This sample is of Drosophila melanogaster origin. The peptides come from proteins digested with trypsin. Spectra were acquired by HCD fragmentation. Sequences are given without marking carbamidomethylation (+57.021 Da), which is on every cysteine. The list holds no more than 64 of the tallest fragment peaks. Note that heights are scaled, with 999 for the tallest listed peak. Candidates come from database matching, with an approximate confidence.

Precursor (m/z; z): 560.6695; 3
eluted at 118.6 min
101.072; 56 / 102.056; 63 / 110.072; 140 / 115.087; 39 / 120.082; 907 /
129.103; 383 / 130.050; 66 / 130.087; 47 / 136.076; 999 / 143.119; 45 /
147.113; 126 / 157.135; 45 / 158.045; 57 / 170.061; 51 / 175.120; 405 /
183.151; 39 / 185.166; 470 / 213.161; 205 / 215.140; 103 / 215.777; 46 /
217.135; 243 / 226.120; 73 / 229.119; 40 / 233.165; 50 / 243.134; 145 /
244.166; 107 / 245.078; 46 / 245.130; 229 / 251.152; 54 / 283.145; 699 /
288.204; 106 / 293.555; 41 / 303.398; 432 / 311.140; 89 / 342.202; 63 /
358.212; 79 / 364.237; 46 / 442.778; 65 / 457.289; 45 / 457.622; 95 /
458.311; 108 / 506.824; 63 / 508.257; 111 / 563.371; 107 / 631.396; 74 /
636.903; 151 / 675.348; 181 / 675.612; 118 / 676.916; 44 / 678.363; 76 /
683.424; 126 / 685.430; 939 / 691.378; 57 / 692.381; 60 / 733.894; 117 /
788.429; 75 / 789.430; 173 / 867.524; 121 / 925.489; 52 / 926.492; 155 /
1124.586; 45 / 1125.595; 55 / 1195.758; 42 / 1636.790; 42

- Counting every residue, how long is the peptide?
  Number of residues: 13.

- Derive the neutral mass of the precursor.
  Computed: 1678.987 Da. Method: (m/z − 1.00728) × 3.

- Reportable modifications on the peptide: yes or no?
  No, none.

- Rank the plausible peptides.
  FYPFLKPRPLVFR, 99%

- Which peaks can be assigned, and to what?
  imm. F = 120.082, imm. Y = 136.076, y1 = 175.120, LV-CO internal = 185.166, LV internal = 213.161, PF-CO internal = 217.135, PF internal = 245.130, a2 = 283.145, b2 = 311.140, PFL internal = 358.212, y7 2+ = 442.778, y11 3+ = 457.289, y8 2+ = 506.824, y9 2+ = 563.371, y5 = 631.396, y10 2+ = 636.903, y11-NH3 2+ = 676.916, y11 2+ = 685.430, y7-NH3 = 867.524